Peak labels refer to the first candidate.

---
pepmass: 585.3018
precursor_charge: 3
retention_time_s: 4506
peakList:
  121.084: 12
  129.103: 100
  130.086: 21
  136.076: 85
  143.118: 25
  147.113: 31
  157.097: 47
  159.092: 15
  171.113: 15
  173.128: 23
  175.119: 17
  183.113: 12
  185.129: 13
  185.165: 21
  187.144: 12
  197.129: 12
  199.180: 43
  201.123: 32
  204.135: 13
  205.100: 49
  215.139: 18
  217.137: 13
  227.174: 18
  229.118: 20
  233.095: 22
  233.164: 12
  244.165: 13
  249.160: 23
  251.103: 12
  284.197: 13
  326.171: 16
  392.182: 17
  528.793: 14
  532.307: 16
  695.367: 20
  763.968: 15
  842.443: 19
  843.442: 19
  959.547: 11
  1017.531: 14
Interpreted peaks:
ion	m/z
y1-H2O	129.10
y1-NH3	130.09
Y immonium	136.08
y1	147.11
W immonium	159.09
a2	205.10
b2	233.10
int. IYD	392.18
y8	1017.53
Proposed peptide: TMIYDIVNLKWDDK (prob. 0.60) / none of these (prob. 0.40)

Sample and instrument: The material is from Maribacter sp. MAR_2009_72. Cells pelleted, bead-beating lysis, short SDS-PAGE run, in-gel trypsin digestion, C18 desalting; EASY-nLC 1200 with self-packed C18 column, 85 min gradient, Q Exactive HF data-dependent top 15 acquisition, label-free quantification. The protease here was trypsin. MS instrument: Q Exactive HF | fragmentation: HCD.